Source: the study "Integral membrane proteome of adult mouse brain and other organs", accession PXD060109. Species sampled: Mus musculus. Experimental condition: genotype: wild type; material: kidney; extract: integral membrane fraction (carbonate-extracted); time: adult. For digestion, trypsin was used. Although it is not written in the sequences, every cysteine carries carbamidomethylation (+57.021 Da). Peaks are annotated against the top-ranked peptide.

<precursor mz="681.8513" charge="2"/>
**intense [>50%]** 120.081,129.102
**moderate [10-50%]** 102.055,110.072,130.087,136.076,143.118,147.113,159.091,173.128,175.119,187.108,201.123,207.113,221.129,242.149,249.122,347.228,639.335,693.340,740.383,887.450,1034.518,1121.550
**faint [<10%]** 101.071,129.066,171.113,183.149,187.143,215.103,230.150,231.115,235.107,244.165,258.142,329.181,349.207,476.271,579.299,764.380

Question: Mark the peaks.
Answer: 147.113 y1 +K | 347.228 y3 +SL | 476.271 y4 +E | 639.335 y5 +Y | 740.383 y6 +T | 887.450 y7 +F | 1034.518 y8 +F | 1121.550 y9 +S | 129.066 b2 +AG | 242.149 b3 +L | 329.181 b4 +S | 129.102 y1-H2O | 130.087 y1-NH3 | 101.071 a2 | 143.118 internal GL-CO | 171.113 internal GL | 173.128 internal LS-CO | 201.123 internal LS | 207.113 internal SF-CO | 221.129 internal FT-CO | 231.115 internal FT-H2O | 235.107 internal SF | 249.122 internal FT | 258.142 internal GLS | 102.055 imm(E) | 120.081 imm(F) | 136.076 imm(Y)

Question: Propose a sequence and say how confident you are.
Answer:
* AGLSFFTYESLK - 99%